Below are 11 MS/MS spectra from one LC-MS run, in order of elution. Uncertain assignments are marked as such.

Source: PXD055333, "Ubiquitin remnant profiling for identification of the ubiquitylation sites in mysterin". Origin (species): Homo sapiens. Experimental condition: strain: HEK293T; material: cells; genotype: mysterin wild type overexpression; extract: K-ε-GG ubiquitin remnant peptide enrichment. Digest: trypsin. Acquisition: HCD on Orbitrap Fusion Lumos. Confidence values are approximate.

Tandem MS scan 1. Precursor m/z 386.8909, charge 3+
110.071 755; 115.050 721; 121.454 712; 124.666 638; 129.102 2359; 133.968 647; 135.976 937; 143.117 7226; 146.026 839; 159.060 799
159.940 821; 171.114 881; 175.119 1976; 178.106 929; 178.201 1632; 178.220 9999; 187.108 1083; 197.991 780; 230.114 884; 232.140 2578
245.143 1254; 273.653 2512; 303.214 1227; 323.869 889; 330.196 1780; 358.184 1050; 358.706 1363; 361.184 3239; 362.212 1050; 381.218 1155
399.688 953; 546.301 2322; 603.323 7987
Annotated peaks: y1 175.119 | b2 187.108 | y2 232.140 | y5(2+) 358.706 | y3 361.184 | parent-NH3(3+) 381.218 | y4 603.323
ID: SVKQIK[GG]EGR
Assignment confidence: 98%

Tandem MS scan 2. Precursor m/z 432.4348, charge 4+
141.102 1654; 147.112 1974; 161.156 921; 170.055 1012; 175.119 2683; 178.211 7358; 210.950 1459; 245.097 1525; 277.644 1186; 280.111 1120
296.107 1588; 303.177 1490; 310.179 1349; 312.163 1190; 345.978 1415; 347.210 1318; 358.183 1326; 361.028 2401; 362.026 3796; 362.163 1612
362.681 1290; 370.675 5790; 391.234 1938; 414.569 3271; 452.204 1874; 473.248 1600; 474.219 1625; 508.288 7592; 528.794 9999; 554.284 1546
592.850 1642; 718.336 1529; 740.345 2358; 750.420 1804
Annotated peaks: y1 175.119 | y4(2+) 277.644 | a2 280.111 | y2 303.177 | y6-NH3(2+) 362.163 | y6(2+) 370.675 | y7(2+) 452.204 | y4 554.284 | y6 740.345
ID: C[Carbamidomethyl]FK[GG]NC[Carbamidomethyl]YGENHQR
Assignment confidence: 90%

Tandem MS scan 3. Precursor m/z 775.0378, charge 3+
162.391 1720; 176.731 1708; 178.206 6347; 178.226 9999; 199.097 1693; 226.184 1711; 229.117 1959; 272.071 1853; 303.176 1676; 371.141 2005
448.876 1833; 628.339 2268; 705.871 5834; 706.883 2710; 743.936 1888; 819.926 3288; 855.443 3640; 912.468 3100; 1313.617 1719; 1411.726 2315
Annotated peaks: b2 272.071 | y2 303.176 | b3 371.141 | y5 628.339 | y11(2+) 705.871 | y13(2+) 819.926 | y14(2+) 855.443 | y15(2+) 912.468
ID: [Gln->pyro-Glu]-QC[Carbamidomethyl]VENADLPEGEK[GG]KPIDQR
Assignment confidence: 45%
Alternatives: [Gln->pyro-Glu]-QC[Carbamidomethyl]VENADLPEGEKK[GG]PIDQR, 45%
Too few site-determining ions to place the modification firmly.

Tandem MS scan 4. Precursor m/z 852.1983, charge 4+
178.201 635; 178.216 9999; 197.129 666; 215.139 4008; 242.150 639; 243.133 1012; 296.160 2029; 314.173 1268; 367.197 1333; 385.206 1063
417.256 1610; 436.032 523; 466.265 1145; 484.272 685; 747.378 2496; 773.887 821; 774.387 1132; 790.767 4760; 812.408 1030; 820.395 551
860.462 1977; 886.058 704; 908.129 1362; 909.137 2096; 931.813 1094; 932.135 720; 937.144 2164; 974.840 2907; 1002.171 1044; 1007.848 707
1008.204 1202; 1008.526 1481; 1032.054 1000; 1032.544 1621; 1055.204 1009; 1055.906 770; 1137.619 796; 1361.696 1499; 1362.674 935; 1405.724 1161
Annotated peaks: a2 215.139 | int(AAV) 242.150 | b2 243.133 | b3-H2O 296.160 | b3 314.173 | b4-H2O 367.197 | b4 385.206 | y2 417.256 | b5-H2O 466.265 | b5 484.272 | y5 747.378 | y12(2+) 773.887 | y12(2+) 13C 774.387 | y6 860.462 | y22(3+) 908.129 | y23(3+) 937.144 | y24(3+) 974.840 | y25(3+) 1007.848 | y27(3+) 1055.204 | y22(2+) 1361.696
ID: EIAAVISPELEHLDKTLPTM[Oxidation]NNLISQDK[GG]R
Assignment confidence: 90%

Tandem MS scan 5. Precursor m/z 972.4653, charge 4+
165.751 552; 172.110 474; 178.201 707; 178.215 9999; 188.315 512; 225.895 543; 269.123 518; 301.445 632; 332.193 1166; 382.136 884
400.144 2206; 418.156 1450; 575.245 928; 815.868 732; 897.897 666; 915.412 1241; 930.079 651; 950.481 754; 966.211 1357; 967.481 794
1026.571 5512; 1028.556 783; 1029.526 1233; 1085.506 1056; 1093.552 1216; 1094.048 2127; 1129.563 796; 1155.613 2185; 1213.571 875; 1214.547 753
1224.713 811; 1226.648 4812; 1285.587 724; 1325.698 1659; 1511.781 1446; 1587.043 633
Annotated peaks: y4 332.193 | b5-H2O 400.144 | b5 418.156 | b10 915.412 | y19(2+) 950.481 | y10 1026.571 | y21(2+) 1029.526 | y23(2+) 1093.552 | y23(2+) 13C 1094.048 | y11 1155.613 | y12 1226.648 | y15 1511.781
ID: GGSSEPGTELQTTEQQAGASASMAVDAVAEPANAVK[GG]GAGK
Assignment confidence: 90%

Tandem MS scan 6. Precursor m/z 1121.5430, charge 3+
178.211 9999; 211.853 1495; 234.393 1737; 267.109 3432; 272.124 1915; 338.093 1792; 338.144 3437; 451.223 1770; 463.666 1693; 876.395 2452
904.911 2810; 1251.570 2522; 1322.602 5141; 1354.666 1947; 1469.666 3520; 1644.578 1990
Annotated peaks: b2 267.109 | b3 338.144 | b4 451.223 | y15(2+) 876.395 | y16(2+) 904.911 | y10 1251.570 | y11 1322.602 | b12 1354.666 | y12 1469.666
ID: EHALTSGTIK[GG]AMLSGPGQFAENETNEVNFR
Assignment confidence: 90%

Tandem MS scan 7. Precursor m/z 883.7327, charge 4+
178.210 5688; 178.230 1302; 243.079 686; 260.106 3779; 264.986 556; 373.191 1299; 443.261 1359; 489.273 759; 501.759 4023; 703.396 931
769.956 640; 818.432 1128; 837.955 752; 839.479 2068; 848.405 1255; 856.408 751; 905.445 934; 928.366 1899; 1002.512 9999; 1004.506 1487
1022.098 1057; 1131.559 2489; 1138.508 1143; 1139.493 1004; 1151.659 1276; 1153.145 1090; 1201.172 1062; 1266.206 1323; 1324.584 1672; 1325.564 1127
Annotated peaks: int(MQ) 260.106 | int(MQI) 373.191 | int(VK[GG]T) 443.261 | y4 489.273 | y9(2+) 501.759 | y6 703.396 | y7 818.432 | y8 905.445 | y9 1002.512 | y10 1131.559 | b20(2+) 1151.659 | b21(2+) 1201.172
ID: LRGGMQIFVK[GG]TLTGKTITLEVEPSDTIENVK
Assignment confidence: 35%
Alternatives: LRGGMQIFVKTLTGK[GG]TITLEVEPSDTIENVK, 25%
Too few site-determining ions to place the modification firmly.

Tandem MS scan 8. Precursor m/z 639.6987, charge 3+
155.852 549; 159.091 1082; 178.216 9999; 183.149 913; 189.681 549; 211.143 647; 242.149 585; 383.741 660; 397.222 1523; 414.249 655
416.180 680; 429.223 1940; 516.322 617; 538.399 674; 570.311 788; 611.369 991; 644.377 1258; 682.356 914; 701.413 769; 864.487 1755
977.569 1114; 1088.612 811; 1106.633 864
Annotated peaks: b5-NH3 682.356 | y6 701.413 | y7 864.487 | y8 977.569 | y9-NH3 1088.612
ID: QSK[GG]QLLQLYLQALEK
Assignment confidence: 60%

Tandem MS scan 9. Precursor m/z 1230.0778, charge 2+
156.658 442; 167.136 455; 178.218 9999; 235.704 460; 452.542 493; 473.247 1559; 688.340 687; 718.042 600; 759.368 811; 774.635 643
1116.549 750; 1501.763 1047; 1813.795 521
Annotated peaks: y4 473.247 | y6 688.340 | y7 759.368 | y12 1501.763
ID: [Acetyl]-AEAEGESLESWLNK[GG]ATNPSNR
Assignment confidence: 60%

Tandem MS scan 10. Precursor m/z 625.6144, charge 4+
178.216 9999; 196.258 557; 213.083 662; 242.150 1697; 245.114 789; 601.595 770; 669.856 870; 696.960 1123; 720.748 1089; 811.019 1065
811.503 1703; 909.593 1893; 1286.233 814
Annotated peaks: b2 242.150 | y11(2+) 696.960 | y13(2+) 811.019 | y8 909.593
ID: IQVPDYYDIIK[GG]KPIALNIIR
Assignment confidence: 40%
Alternatives: IQVPDYYDIIKK[GG]PIALNIIR, 20%
Too few site-determining ions to place the modification firmly.

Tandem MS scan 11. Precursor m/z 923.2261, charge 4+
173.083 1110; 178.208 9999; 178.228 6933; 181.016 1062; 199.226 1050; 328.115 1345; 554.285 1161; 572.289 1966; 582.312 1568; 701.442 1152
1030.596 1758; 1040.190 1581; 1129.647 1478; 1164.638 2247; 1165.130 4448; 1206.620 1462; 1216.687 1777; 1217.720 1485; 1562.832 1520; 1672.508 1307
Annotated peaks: b3-H2O 328.115 | b5-H2O 554.285 | b5 572.289 | int(PEEIL) 582.312 | y8 1030.596 | y27(3+) 1040.190 | y9 1129.647 | y20(2+) 1164.638 | y10 1216.687 | y13 1562.832
ID: ESEILPEMASQFPEEILLASC[Carbamidomethyl]VSVWK[GG]TAAVLK
Assignment confidence: 50%
Alternatives: ESEILPEMASQFPEEILLASC[Carbamidomethyl]VSVWKTAAVLK[GG], 10%
Too few site-determining ions to place the modification firmly.